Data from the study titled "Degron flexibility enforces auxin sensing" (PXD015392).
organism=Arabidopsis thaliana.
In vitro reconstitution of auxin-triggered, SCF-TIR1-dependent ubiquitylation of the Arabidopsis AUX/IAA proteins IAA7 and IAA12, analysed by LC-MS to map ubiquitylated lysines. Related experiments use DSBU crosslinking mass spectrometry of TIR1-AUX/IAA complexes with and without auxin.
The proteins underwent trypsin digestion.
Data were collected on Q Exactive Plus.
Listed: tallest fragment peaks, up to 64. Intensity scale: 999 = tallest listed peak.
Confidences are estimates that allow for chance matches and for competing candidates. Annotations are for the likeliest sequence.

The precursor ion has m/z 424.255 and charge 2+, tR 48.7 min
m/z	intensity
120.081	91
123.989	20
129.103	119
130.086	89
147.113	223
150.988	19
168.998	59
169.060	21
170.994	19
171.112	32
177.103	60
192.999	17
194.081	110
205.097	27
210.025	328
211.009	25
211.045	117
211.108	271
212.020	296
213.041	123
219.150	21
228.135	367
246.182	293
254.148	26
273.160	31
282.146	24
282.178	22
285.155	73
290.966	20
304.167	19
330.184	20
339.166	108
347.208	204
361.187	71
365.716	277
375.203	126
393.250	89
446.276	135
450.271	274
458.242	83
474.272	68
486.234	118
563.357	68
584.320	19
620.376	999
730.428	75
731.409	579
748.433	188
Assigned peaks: 620.376: y6, 731.409: y7-NH3, 228.135: b2, 246.182: y2, 450.271: y4, 211.108: b2-NH3, 147.113: y1, 748.433: y7, 375.203: int. GLGF, 129.103: y1-H2O, 120.081: F immonium, 393.250: y3, 130.086: y1-NH3, 285.155: b3, 563.357: y5, 177.103: int. GF-CO, 171.112: int. GL, 205.097: int. GF, 282.178: y5^2, 584.320: b6-H2O, 304.167: int. GFV
Candidate peptides: {"VQGLGFVK": "99%"}
Formula: C40H66N10O10 | Measured neutral mass: 846.495 Da